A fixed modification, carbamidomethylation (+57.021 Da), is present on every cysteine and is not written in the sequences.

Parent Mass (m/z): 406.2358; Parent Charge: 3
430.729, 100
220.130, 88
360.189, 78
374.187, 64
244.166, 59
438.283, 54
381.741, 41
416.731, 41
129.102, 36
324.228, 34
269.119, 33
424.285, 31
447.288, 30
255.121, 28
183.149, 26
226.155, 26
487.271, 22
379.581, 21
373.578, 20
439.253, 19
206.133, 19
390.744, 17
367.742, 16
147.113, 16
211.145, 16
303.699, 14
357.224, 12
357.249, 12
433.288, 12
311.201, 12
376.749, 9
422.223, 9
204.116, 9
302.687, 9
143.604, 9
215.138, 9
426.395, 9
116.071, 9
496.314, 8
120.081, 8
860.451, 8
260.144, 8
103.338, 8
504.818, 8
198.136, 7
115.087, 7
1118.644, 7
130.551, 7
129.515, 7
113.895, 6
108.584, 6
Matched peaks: 147.113: y1 +K, 244.166: y2 +P, 357.249: y3 +L, 269.119: b4(2+), 374.187: b6(2+) +PI, 860.451: b7 +L, 430.729: b7(2+), 487.271: b8(2+) +L, 129.102: y1-18, 226.155: y2-18, 439.253: b4-98, 220.130: b4-98(2+), 381.741: b7-98(2+), 438.283: b8-98(2+), 373.578: precursor-98(3+), 183.149: PI-28 internal, 211.145: PI internal, 324.228: PIL internal
Sequences that fit:
1) GRRS[Phospho]PILLPK | 99%
Modified residues: phosphorylation on S4
Precursor mass error: +0.2 ppm
Protein match: Protein bicaudal D homolog 2 (BICD2, Q8TD16)
Taxon: Homo sapiens
Observed mass: 1215.686 Da
Stretches of unproven order: G1-S4, P5-I6

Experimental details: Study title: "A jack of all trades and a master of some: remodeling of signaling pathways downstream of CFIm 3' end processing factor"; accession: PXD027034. Organism of origin: Homo sapiens. Instrument: Q Exactive HF.